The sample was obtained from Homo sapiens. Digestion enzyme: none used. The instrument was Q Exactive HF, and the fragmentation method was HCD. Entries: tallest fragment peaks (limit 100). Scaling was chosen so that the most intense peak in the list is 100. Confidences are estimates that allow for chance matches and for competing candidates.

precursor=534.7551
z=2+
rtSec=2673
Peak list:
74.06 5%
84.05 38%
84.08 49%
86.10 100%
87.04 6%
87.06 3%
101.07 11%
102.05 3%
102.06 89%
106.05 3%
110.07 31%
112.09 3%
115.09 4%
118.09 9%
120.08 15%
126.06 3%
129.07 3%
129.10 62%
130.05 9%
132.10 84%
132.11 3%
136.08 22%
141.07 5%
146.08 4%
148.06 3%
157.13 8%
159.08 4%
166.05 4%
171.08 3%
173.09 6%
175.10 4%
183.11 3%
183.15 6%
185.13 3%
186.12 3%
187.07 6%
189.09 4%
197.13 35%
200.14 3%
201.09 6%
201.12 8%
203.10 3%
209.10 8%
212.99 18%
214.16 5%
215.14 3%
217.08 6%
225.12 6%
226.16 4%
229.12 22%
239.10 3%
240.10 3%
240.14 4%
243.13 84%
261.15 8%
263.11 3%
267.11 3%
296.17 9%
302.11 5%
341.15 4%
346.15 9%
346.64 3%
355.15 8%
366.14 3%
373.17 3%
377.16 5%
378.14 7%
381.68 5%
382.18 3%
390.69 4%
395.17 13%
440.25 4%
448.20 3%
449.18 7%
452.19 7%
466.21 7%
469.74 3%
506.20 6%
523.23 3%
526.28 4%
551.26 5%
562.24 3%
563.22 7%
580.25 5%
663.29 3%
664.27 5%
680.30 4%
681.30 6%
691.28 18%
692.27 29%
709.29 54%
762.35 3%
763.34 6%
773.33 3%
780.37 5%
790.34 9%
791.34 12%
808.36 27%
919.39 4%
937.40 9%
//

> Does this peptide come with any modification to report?
No.

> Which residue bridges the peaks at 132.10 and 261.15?
It works out to 129.05, which fits glutamate (E) (residue mass 129.04).

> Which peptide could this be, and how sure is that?
1. QEHAGGEVEL (prob. 99%)

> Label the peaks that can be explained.
84.05 [immonium E-H2O]; 86.10 [immonium L/I]; 101.07 [a1]; 102.06 [immonium E]; 110.07 [immonium H]; 129.07 [int. AG]; 132.10 [y1]; 159.08 [int. GE-CO]; 187.07 [int. GE]; 201.12 [int. EV-CO]; 209.10 [int. HA]; 229.12 [int. EV]; 240.10 [b2-H2O]; 243.13 [y2-H2O]; 261.15 [y2]; 267.11 [int. EH]; 346.15 [b7-H2O 2+]; 346.64 [b7-NH3 2+]; 355.15 [b7 2+]; 377.16 [b3-H2O]; 378.14 [b3-NH3]; 395.17 [b3]; 448.20 [b4-H2O]; 449.18 [b4-NH3]; 466.21 [b4]; 506.20 [b5-NH3]; 523.23 [b5]; 562.24 [b6-H2O]; 563.22 [b6-NH3]; 580.25 [b6]; 681.30 [a7]; 691.28 [b7-H2O]; 692.27 [b7-NH3]; 709.29 [b7]; 780.37 [a8]; 790.34 [b8-H2O]; 791.34 [b8-NH3]; 808.36 [b8]; 919.39 [b9-H2O]; 937.40 [b9]

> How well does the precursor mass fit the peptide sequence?
Calc. m/z 534.7515, error +6.8 ppm.